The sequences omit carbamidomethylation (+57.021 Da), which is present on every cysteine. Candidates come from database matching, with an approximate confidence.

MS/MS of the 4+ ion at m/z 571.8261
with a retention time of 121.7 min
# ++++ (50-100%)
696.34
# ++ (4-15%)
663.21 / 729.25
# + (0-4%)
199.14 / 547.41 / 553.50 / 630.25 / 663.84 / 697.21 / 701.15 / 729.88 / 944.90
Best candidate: VVVVDDEKPIADILEFNLKK
Conf.: strong
Chemical formula: C105H174N24O32 | Calculated mass: 2283.2726 Da | Precursor error: +1.2 ppm | Intensity explained: 93% | From protein: Transcriptional regulatory protein WalR (walR, A6QD57) | Species: Staphylococcus aureus | Neutral mass: 2283.275 Da
Peak labels: b2 199.14, y14^3 553.50, y16^3 630.25, y17^3 663.21, y18^3 696.34, y19^3 729.25

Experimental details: Species of origin: Staphylococcus aureus subsp. aureus str. Newman. Glass-bead lysis, TCEP reduction, iodoacetamide alkylation, tryptic in-solution digest, C18 ZipTip desalting; nanoLC (20 cm C18, 180 min acetonitrile gradient) on Orbitrap Elite/Velos Pro, full scan at 60,000 resolution, top-20 CID MS/MS in ion trap. The peptides result from digestion with trypsin. Precursor fragmentation: CID. Fragment masses are of low resolution, good to about 0.5 m/z.